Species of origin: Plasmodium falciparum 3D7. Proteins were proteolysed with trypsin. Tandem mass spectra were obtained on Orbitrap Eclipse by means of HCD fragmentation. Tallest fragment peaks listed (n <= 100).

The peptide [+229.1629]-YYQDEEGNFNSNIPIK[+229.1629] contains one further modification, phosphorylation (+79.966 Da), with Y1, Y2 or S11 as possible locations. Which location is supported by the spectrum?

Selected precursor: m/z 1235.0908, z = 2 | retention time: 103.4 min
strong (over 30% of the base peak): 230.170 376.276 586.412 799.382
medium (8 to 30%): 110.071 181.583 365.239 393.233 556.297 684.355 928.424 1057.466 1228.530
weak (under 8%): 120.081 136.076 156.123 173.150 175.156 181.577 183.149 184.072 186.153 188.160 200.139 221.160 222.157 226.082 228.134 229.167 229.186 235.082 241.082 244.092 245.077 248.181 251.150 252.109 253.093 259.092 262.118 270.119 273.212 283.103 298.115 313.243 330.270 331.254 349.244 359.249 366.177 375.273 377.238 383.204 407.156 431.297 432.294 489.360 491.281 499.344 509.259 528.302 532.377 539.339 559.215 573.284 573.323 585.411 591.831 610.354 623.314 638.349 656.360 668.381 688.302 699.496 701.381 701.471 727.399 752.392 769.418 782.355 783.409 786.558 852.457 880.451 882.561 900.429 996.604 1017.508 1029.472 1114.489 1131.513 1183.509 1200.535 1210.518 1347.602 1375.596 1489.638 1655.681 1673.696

The evidence from b2 at 556.297, b4 at 799.382 and b5 at 928.424 fits S11 and not Y2. S11 accounts for b1 at 393.233, b2 at 556.297 and b4 at 799.382, which Y1 cannot do. It sits on S11: [+229.1629]-YYQDEEGNFNS[+79.9663]NIPIK[+229.1629].

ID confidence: 99%
Annotation: 120.081 Imm-F; 136.076 Imm-Y; 200.139 int(NI-CO); 228.134 int(NI); 230.170 intact tag; 241.082 int(EE-H2O); 244.092 int(QD); 245.077 int(DE); 259.092 int(EE); 262.118 int(NF); 359.249 y1-NH3; 365.239 a1; 376.276 y1; 393.233 b1; 407.156 int(YQD); 489.360 y2; 528.302 a2; 556.297 b2; 586.412 y3; 656.360 a3; 684.355 b3; 699.496 y4; 782.355 b4-NH3; 799.382 b4; 882.561 y6-H3PO4; 900.429 a5; 928.424 b5; 996.604 y7-H3PO4; 1029.472 a6; 1057.466 b6; 1114.489 b7; 1200.535 a8; 1210.518 b8-H2O; 1228.530 b8; 1347.602 a9; 1375.596 b9; 1489.638 b10